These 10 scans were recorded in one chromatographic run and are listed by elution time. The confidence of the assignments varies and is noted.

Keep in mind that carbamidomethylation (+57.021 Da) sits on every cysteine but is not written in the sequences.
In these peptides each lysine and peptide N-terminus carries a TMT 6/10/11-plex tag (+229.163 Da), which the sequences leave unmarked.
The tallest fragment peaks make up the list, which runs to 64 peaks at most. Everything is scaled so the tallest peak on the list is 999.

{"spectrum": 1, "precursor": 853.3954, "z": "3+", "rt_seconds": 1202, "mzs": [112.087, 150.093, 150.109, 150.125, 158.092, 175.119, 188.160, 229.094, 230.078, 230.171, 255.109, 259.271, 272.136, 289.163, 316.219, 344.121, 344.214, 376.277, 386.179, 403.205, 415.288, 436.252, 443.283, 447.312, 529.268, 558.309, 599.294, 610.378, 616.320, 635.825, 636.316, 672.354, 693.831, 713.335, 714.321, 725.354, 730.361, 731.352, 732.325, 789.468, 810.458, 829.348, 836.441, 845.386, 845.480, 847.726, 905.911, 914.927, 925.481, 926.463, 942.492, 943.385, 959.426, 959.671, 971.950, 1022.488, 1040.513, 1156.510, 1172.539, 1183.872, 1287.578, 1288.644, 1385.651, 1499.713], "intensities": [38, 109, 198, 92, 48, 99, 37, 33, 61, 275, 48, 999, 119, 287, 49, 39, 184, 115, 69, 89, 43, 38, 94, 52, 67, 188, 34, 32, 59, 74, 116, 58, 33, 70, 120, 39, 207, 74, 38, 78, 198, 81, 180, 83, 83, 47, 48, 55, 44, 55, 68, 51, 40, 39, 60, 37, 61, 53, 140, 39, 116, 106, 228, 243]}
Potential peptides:
1. NVN[+0.9840]NRDNVDN[+0.9840]NVNDNVNNNR, probable
2. NVN[+0.9840]NRDNVDNNVN[+0.9840]DNVNNNR, unlikely
The site of the modification is ambiguous.
Protein: Probable spore germination lipoprotein YhcN (yhcN, P54598)
Precursor neutral mass: 2557.164 Da
Peaks accounted for (best match): y1 = 175.119; y2 = 289.163; y3 = 403.205; y5 = 616.320; y6 = 730.361; y7 = 845.386; y8 = 959.426; y10 = 1172.539; y11 = 1287.578; b1 = 344.214; b2 = 443.283; b3 = 558.309; b4 = 672.354; b7^2 = 529.268; b9^2 = 636.316; b10^2 = 693.831; b14^2 = 914.927; b15^2 = 971.950; y1-17 = 158.092; y2-17 = 272.136; y3-17 = 386.179; y5-17 = 599.294; y6-17 = 713.335; b5-18 = 810.458; b6-18 = 925.481; b6-17 = 926.463; b7-17 = 1040.513; b14-18^2 = 905.911; a1 = 316.219; a2 = 415.288; p-17^3 = 847.726; internal NN = 229.094; internal N[+0.9840]N = 230.078; internal NDN = 344.121; Imm-R-17 = 112.087; intact tag = 230.171

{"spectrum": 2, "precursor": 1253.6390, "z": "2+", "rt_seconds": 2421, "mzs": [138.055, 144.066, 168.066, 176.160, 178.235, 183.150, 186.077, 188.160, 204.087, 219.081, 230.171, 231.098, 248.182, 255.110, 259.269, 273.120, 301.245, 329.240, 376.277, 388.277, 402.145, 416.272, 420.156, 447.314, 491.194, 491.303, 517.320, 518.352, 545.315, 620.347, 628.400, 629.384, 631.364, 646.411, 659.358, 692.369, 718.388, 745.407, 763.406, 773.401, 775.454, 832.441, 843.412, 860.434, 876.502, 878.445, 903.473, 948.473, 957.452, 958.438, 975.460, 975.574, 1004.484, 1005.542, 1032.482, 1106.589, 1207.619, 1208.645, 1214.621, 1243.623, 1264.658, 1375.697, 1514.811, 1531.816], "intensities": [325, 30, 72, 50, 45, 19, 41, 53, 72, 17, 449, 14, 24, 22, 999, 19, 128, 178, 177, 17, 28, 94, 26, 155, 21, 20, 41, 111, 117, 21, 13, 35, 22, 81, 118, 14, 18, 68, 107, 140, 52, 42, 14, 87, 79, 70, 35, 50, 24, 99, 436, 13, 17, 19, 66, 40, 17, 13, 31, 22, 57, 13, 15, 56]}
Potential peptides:
1. VSENNSN[+0.9840]GPIGTTETEQAAK, probable
Protein: Catalase X (katX, P94377)
Precursor neutral mass: 2505.263 Da
Peaks accounted for: y1 = 376.277; y2 = 447.314; y3 = 518.352; y4 = 646.411; y5 = 775.454; y6 = 876.502; y7 = 1005.542; y8 = 1106.589; y10 = 1264.658; y13 = 1531.816; b1 = 329.240; b2 = 416.272; b3 = 545.315; b4 = 659.358; b5 = 773.401; b6 = 860.434; b7 = 975.460; b8 = 1032.482; y4-18 = 628.400; y4-17 = 629.384; b6-17 = 843.412; b7-18 = 957.452; b7-17 = 958.438; a1 = 301.245; a2 = 388.277; a3 = 517.320; a4 = 631.364; a5 = 745.407; a6 = 832.441; a8 = 1004.484; internal TE = 231.098; intact tag = 230.171

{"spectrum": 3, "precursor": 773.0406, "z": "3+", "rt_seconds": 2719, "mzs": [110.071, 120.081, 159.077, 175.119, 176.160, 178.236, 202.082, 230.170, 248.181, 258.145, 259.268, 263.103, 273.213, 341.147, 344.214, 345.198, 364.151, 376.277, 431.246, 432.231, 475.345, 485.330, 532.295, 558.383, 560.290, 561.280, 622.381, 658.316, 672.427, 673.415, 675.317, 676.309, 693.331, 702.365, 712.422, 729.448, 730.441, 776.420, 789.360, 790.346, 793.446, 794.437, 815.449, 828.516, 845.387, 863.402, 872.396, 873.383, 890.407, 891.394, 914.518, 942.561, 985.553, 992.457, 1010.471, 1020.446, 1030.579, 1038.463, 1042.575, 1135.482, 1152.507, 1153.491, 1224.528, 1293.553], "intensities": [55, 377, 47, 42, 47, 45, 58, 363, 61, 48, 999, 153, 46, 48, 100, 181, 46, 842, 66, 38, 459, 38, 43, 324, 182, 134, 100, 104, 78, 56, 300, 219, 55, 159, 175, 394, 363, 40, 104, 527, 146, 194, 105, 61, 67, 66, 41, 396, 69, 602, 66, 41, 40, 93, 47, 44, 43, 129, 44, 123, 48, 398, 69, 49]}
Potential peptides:
1. NSEN[+0.9840]N[+0.9840]TFDASNVGNM[+15.9949]VK, possible
2. N[+0.9840]SENN[+0.9840]TFDASNVGNM[+15.9949]VK, possible
3. N[+0.9840]SEN[+0.9840]NTFDASNVGNM[+15.9949]VK, unlikely
The site of the modification is ambiguous.
Protein: Uncharacterized protein YhcM (yhcM, P54597)
Precursor neutral mass: 2316.100 Da
Peaks accounted for (best match): y1 = 376.277; y2 = 475.345; y3 = 622.381; y5 = 793.446; b1 = 344.214; b2 = 431.246; b3 = 560.290; b4 = 675.317; b5 = 790.346; b6 = 891.394; b7 = 1038.463; b8 = 1153.491; b9 = 1224.528; y3-64 = 558.383; y4-64 = 672.427; y5-64 = 729.448; y5-17 = 776.420; y6-64 = 828.516; y7-64 = 942.561; b6-18 = 873.383; b7-18 = 1020.446; b8-18 = 1135.482; b10-18 = 1293.553; a3 = 532.295; a6 = 863.402; a7 = 1010.471; internal AS = 159.077; internal SN = 202.082; internal FD = 263.103; internal N[+0.9840]TF = 364.151; Imm-F = 120.081; intact tag = 230.170

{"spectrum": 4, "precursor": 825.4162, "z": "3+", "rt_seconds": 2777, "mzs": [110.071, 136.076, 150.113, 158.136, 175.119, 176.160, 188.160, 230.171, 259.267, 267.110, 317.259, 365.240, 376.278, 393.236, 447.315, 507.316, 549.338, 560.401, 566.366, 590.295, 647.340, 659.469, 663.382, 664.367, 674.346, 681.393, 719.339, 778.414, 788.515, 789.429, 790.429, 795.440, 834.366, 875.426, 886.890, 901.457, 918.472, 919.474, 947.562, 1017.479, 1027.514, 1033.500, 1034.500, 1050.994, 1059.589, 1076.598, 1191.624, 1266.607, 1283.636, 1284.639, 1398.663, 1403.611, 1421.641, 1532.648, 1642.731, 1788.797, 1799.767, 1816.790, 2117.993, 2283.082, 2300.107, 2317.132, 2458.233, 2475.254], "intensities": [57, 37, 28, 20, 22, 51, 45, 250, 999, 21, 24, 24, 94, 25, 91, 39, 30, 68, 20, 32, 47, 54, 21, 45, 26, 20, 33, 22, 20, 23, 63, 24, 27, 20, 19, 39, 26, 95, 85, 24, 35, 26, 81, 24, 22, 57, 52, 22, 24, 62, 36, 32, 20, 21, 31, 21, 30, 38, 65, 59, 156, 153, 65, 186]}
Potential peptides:
1. YRDNNYLDDEHEVIAK, carrying a sodium ion in place of a proton (+21.982 Da) at an undetermined site, probable
Protein: Spore coat protein E (cotE, P14016)
Precursor neutral mass: 2473.227 Da
Peaks accounted for: y1 = 376.278; y2 = 447.315; y3 = 560.401; y4 = 659.469; y5 = 788.515; y7 = 1076.598; y8 = 1191.624; b1 = 393.236; b2 = 549.338; b3 = 664.367; b4 = 778.414; b8 = 1283.636; b9 = 1398.663; b3-17 = 647.340; b5-17 = 875.426; b8-17 = 1266.607; b10-17 = 1532.648; a1 = 365.240; Imm-H = 110.071; Imm-Y = 136.076; intact tag = 230.171

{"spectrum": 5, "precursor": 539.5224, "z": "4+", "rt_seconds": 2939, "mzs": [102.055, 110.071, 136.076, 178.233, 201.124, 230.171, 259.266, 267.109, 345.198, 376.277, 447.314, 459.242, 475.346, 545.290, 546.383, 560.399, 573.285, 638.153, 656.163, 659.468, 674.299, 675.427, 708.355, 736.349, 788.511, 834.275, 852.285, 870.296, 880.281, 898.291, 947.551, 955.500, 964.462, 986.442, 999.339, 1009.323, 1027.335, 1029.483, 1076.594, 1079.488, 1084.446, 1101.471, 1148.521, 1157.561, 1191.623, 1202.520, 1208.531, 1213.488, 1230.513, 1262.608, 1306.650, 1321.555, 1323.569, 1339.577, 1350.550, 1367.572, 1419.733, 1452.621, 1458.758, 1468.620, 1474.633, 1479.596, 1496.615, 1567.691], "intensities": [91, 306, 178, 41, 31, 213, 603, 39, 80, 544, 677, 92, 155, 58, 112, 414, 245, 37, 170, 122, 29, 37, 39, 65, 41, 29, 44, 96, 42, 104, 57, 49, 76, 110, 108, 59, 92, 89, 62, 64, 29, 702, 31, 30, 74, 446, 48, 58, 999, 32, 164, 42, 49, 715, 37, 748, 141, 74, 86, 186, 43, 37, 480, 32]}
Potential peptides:
1. DNNYLDDEHEVIAK and a sodium ion in place of a proton (+21.982 Da), position not fixed by the fragments, probable
Protein: Spore coat protein E (cotE, P14016)
Precursor neutral mass: 2154.060 Da
Peaks accounted for: y1 = 376.277; y2 = 447.314; y3 = 560.399; y4 = 659.468; y5 = 788.511; y7 = 1076.594; y8 = 1191.623; y9 = 1306.650; y10 = 1419.733; b1 = 345.198; b2 = 459.242; b3 = 573.285; b4 = 736.349; b6 = 964.462; b7 = 1079.488; b8 = 1230.513; b9 = 1367.572; b10 = 1496.615; b8-17 = 1213.488; b9-17 = 1350.550; b10-17 = 1479.596; a3 = 545.290; a4 = 708.355; a8 = 1202.520; a9 = 1339.577; a10 = 1468.620; internal HE = 267.109; Imm-E = 102.055; Imm-H = 110.071; Imm-Y = 136.076; intact tag = 230.171

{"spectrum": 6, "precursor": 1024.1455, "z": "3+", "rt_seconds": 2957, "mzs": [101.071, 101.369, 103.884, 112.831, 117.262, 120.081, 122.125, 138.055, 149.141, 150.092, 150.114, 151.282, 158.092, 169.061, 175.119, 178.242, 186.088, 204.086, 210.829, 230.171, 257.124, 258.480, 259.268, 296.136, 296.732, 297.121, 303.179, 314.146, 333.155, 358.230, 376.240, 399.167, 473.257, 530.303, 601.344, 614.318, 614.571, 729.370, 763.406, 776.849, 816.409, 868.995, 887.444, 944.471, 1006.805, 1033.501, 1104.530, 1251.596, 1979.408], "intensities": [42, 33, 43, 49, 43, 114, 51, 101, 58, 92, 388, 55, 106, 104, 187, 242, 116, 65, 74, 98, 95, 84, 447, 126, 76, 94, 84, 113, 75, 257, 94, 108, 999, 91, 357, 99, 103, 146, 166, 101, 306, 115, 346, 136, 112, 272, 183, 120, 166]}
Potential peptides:
1. QN[+0.9840]QQSAGQQGQFGTEFASETDAQQVR, probable
Protein: Small, acid-soluble spore protein gamma-type (sspE, P07784)
Precursor neutral mass: 3069.415 Da
Peaks accounted for: y1 = 175.119; y4 = 530.303; y5 = 601.344; y9 = 1033.501; y10 = 1104.530; y11 = 1251.596; b1 = 358.230; b2 = 473.257; b4 = 729.370; b5 = 816.409; b6 = 887.444; b7 = 944.471; y1-17 = 158.092; internal GQ = 186.088; internal QQ = 257.124; internal GQQ = 314.146; internal GQF = 333.155; Imm-Q = 101.071; Imm-F = 120.081; intact tag = 230.171

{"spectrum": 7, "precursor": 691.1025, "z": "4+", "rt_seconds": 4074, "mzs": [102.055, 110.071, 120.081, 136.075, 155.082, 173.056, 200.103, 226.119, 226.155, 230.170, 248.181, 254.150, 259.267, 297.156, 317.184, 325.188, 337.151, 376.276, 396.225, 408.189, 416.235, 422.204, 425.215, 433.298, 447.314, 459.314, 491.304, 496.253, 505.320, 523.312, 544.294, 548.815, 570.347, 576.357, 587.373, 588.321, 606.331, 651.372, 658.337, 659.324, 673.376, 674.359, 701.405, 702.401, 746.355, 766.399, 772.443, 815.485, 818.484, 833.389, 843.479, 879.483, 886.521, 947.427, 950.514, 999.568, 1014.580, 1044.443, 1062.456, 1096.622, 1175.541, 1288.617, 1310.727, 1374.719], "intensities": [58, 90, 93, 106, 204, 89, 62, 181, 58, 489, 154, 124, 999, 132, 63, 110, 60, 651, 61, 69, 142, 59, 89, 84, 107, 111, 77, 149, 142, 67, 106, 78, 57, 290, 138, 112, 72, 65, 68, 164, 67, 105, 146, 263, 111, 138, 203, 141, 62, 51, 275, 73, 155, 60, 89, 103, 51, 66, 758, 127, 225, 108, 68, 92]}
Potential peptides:
1. AN[+0.9840]QN[+0.9840]SSNDLLVPGAAQAIDQM[+15.9949]K, probable
Protein: Small, acid-soluble spore protein B (sspB, P04832)
Precursor neutral mass: 2760.381 Da
Peaks accounted for: y1 = 376.276; y2 = 523.312; y3 = 651.372; y4 = 766.399; y5 = 879.483; y6 = 950.514; y11 = 1374.719; b2 = 416.235; b3 = 544.294; b4 = 659.324; b5 = 746.355; b6 = 833.389; b7 = 947.427; b8 = 1062.456; b9 = 1175.541; b10 = 1288.617; y2-64 = 459.314; y3-64 = 587.373; y4-64 = 702.401; y5-64 = 815.485; y6-64 = 886.521; y7-64 = 1014.580; y11-64 = 1310.727; b8-18 = 1044.443; internal GAA = 200.103; internal PGA = 226.119; internal VPG = 254.150; internal PGAA = 297.156; internal VPGA = 325.188; internal PGAAQ = 425.215; internal PGAAQA = 496.253; intact tag = 230.170

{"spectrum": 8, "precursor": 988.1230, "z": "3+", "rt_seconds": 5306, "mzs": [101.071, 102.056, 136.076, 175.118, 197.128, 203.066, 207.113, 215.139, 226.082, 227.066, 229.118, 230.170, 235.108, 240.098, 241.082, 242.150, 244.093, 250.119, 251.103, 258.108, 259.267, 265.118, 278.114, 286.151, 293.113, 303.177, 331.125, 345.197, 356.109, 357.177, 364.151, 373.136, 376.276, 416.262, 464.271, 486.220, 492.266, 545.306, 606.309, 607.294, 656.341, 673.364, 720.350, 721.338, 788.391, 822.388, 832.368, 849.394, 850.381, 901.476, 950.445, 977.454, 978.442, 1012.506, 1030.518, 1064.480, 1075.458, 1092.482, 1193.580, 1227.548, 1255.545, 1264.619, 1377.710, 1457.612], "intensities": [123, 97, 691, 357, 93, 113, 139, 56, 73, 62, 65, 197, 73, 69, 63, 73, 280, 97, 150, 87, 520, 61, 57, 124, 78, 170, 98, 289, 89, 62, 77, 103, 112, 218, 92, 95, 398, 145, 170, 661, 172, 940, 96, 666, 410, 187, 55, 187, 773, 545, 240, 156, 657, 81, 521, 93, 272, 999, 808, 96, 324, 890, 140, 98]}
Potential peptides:
1. DFNN[+0.9840]EQNYSDQIAYEIDQEIQR, possible
2. DFN[+0.9840]NEQNYSDQIAYEIDQEIQR, possible
The site of the modification is ambiguous.
Protein: ATP-dependent zinc metalloprotease FtsH (ftsH, P37476)
Precursor neutral mass: 2961.347 Da
Peaks accounted for (best match): y1 = 175.118; y2 = 303.177; y3 = 416.262; y4 = 545.306; y5 = 673.364; y6 = 788.391; y7 = 901.476; y8 = 1030.518; y9 = 1193.580; y10 = 1264.619; y11 = 1377.710; b1 = 345.197; b2 = 492.266; b3 = 606.309; b4 = 721.338; b5 = 850.381; b6 = 978.442; b7 = 1092.482; b8 = 1255.545; b10 = 1457.612; y2-17 = 286.151; y5-17 = 656.341; y8-18 = 1012.506; y20-17^2 = 1227.548; b5-18 = 832.368; b7-17 = 1075.458; a2 = 464.271; a5 = 822.388; a6 = 950.445; a7 = 1064.480; internal SD = 203.066; internal AY-28 = 207.113; internal ID = 229.118; internal AY = 235.108; internal EQ-18 = 240.098; internal QI = 242.150; internal DQ = 244.093; internal NY-28 = 250.119; internal YS = 251.103; internal EQ = 258.108; internal YE-28 = 265.118; internal NY = 278.114; internal YE = 293.113; internal SDQ = 331.125; internal DQI = 357.177; internal AYE = 364.151; internal N[+0.9840]EQ = 373.136; internal EIDQ = 486.220; Imm-Q = 101.071; Imm-E = 102.056; Imm-Y = 136.076; intact tag = 230.170

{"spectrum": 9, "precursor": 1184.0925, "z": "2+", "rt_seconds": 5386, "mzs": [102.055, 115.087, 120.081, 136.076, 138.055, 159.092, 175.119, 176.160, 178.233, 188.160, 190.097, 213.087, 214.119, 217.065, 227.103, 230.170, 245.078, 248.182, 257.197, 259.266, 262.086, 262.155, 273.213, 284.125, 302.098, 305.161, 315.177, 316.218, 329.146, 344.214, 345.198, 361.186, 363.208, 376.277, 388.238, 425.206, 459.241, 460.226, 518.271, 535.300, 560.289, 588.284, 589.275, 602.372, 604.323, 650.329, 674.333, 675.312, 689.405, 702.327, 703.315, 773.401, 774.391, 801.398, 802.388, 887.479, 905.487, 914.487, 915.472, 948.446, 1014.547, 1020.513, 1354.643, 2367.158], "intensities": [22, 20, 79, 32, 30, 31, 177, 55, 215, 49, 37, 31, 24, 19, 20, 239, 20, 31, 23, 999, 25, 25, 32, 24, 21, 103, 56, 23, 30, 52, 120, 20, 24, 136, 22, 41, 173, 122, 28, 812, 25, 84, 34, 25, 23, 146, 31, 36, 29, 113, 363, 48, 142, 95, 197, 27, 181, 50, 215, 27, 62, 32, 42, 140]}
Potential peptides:
1. NDEN[+0.9840]VLVFGEDVGVN[+0.9840]GGVFR, probable
Protein: Pyruvate dehydrogenase E1 component subunit beta (pdhB, P21882)
Precursor neutral mass: 2366.170 Da
Peaks accounted for: y1 = 175.119; y5 = 535.300; y6 = 650.329; y9 = 905.487; y10 = 1020.513; b1 = 344.214; b2 = 459.241; b3 = 588.284; b4 = 703.315; b5 = 802.388; b6 = 915.472; y2-17 = 305.161; y5-17 = 518.271; y15-18^2 = 774.391; a1 = 316.218; a3 = 560.289; a4 = 675.312; p = 2367.158; internal GGV = 214.119; internal DE = 245.078; internal GED = 302.098; internal GVN[+0.9840]G = 329.146; internal GGVF = 361.186; Imm-E = 102.055; Imm-F = 120.081; intact tag = 230.170

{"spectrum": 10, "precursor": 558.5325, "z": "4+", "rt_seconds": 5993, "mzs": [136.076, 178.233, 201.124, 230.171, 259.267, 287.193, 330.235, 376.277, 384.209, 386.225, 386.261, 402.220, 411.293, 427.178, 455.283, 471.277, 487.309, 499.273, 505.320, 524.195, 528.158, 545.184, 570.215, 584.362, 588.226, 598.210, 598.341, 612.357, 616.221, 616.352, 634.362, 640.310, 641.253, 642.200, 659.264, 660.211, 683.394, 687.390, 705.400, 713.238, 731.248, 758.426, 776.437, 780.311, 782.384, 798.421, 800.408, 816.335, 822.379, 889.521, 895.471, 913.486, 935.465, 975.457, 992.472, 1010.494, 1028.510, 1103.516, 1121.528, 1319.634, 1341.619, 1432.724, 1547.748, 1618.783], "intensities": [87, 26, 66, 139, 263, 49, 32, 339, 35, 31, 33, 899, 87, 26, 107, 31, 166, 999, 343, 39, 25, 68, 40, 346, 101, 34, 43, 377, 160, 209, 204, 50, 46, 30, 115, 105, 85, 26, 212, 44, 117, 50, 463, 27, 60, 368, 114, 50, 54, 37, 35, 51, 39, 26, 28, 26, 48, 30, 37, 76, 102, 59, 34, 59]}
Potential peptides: no peptide assigned
Precursor neutral mass: 2230.101 Da

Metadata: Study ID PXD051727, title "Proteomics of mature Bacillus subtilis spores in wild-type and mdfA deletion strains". The specimen is from Bacillus subtilis PY79. For digestion, trypsin was used. The instrument used was Orbitrap Fusion.